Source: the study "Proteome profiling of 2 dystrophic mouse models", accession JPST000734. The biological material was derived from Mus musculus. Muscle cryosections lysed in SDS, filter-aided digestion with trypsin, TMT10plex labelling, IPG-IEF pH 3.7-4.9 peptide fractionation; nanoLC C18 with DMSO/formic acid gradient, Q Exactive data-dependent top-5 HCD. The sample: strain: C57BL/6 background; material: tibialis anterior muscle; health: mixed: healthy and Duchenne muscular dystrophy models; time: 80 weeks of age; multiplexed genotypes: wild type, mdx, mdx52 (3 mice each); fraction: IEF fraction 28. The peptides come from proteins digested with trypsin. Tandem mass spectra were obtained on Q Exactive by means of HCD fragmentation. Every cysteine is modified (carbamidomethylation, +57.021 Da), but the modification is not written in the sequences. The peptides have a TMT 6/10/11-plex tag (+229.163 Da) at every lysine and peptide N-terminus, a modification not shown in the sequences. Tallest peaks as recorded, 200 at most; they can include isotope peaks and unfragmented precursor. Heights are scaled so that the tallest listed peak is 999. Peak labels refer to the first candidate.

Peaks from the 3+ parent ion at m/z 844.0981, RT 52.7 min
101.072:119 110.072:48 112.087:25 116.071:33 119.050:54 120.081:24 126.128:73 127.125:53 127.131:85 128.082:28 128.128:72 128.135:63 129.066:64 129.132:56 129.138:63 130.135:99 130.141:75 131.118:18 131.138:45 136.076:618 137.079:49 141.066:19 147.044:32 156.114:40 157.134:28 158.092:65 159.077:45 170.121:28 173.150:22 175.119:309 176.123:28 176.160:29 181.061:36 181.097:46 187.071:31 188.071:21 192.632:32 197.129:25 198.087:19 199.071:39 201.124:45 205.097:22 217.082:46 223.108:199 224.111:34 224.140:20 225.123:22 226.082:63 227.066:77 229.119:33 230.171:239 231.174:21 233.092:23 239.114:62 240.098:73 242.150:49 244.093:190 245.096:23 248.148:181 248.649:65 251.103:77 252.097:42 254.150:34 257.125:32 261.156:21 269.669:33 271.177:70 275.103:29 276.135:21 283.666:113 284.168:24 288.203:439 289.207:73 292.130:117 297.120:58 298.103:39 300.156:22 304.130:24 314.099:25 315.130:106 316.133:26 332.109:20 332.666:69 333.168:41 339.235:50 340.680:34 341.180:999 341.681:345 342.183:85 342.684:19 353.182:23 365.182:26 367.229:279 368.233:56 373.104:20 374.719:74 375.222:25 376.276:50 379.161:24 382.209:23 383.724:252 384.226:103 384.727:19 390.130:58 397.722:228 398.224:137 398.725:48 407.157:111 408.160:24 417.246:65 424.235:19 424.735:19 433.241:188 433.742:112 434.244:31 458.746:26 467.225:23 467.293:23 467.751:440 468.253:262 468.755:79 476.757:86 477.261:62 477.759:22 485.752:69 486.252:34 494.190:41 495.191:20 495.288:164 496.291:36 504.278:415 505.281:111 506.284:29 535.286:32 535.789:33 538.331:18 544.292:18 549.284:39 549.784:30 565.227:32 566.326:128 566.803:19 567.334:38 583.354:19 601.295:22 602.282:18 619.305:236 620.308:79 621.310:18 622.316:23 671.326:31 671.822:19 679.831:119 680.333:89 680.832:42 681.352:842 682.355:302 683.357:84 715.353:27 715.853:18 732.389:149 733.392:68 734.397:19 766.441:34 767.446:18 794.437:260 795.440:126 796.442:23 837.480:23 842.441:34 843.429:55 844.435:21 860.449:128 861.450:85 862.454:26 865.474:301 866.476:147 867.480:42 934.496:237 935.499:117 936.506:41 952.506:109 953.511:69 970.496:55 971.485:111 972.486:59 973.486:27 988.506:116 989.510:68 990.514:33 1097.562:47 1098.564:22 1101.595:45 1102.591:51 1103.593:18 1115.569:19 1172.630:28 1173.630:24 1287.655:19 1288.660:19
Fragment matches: 101.072 imm. Q, 110.072 imm. H, 112.087 imm. R-NH3, 126.128 reporter ion, 127.125 reporter ion, 127.131 reporter ion, 128.128 reporter ion, 128.135 reporter ion, 129.132 reporter ion, 129.138 reporter ion, 130.135 reporter ion, 130.141 reporter ion, 131.138 reporter ion, 136.076 imm. Y, 137.079 imm. Y 13C, 141.066 internal-AS-H2O, 158.092 y1-NH3+, 159.077 internal-AS, 175.119 y1+, 176.123 y1+ 13C, 187.071 internal-AD, 199.071 internal-SE-H2O, 201.124 internal-DI-CO, 217.082 internal-SE, 223.108 internal-SY-CO, 224.111 internal-SY-CO 13C, 229.119 internal-DI, 230.171 whole tag, 231.174 whole tag 13C, 233.092 internal-SY-H2O, 242.150 internal-IQ, 244.093 internal-QD, 245.096 internal-QD 13C, 248.148 b2++, 248.649 b2++ 13C, 251.103 internal-SY, 257.125 internal-QQ, 271.177 y2-NH3+, 283.666 b3++, 284.168 b3++ 13C, 288.203 y2+, 289.207 y2+ 13C, 292.130 internal-YQ, 300.156 internal-ADI, 314.099 internal-DSE-H2O, 315.130 internal-QAD, 316.133 internal-QAD 13C, 332.109 internal-DSE, 332.666 b4-NH3++, 333.168 b4-NH3++ 13C, 339.235 a1+, 341.180 b4++, 341.681 b4++ 13C, 342.183 b4++ 13C2, 342.684 b4++ 13C3, 367.229 b1+, 368.233 b1+ 13C, 379.161 internal-SYQ, 397.722 b5++, 398.224 b5++ 13C, 398.725 b5++ 13C2, 407.157 internal-YQD, 408.160 internal-YQD 13C, 417.246 y3+, 424.235 b6-H2O++, 424.735 b6-H2O++ 13C, 433.241 b6++, 433.742 b6++ 13C, 434.244 b6++ 13C2, 467.293 a2+, 467.751 b7-H2O++, 468.253 b7-H2O++ 13C, 468.755 b7-H2O++ 13C2, 476.757 b7++, 477.261 b7++ 13C, 477.759 b7++ 13C2, 485.752 y8-H2O++, 486.252 y8-H2O++ 13C, 494.190 internal-SYQD, 495.191 internal-SYQD 13C, 495.288 b2+, 496.291 b2+ 13C, 504.278 y4+, 505.281 y4+ 13C, 506.284 y4+ 13C2, 538.331 a3+, 549.284 b8-H2O++, 549.784 b8-H2O++ 13C, 566.326 b3+, 567.334 b3+ 13C, 601.295 y5-H2O+, 602.282 y5-NH3+, 619.305 y5+, 620.308 y5+ 13C, 621.310 y5+ 13C2, 622.316 b9++, 679.831 b10++, 680.333 b10++ 13C, 680.832 b10++ 13C2, 681.352 b4+, 682.355 b4+ 13C, 683.357 b4+ 13C2, 715.353 b11++, 715.853 b11++ 13C, 732.389 y6+, 733.392 y6+ 13C, 734.397 y6+ 13C2, 766.441 a5+, 767.446 a5+ 13C, 794.437 b5+, 795.440 b5+ 13C, 796.442 b5+ 13C2, 837.480 a6+, 842.441 y7-H2O+, 860.449 y7+, 861.450 y7+ 13C, 862.454 y7+ 13C2, 865.474 b6+, 866.476 b6+ 13C, 867.480 b6+ 13C2, 934.496 b7-H2O+, 935.499 b7-H2O+ 13C, 936.506 b7-H2O+ 13C2, 952.506 b7+, 953.511 b7+ 13C, 970.496 y8-H2O+, 971.485 y8-NH3+, 972.486 y8-NH3+ 13C, 973.486 y8-NH3+ 13C2, 988.506 y8+, 989.510 y8+ 13C, 990.514 y8+ 13C2, 1097.562 b8-H2O+, 1098.564 b8-H2O+ 13C, 1101.595 y9+, 1102.591 y9+ 13C, 1103.593 y9+ 13C2, 1115.569 b8+, 1172.630 y10+, 1173.630 y10+ 13C, 1287.655 y11+, 1288.660 y11+ 13C
Call: HQADIASYQDAIQQLDSELR
How sure: 99%
Modifications: only the fixed ones
Formula: C105[13C]4H173N30[15N]O38
Precursor error: +2.5 ppm
Share of listed intensity explained: 86%
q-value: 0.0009
From protein: Neurofilament heavy polypeptide (Nefh, P19246)
Organism: Mus musculus
Residues the ladder does not order: none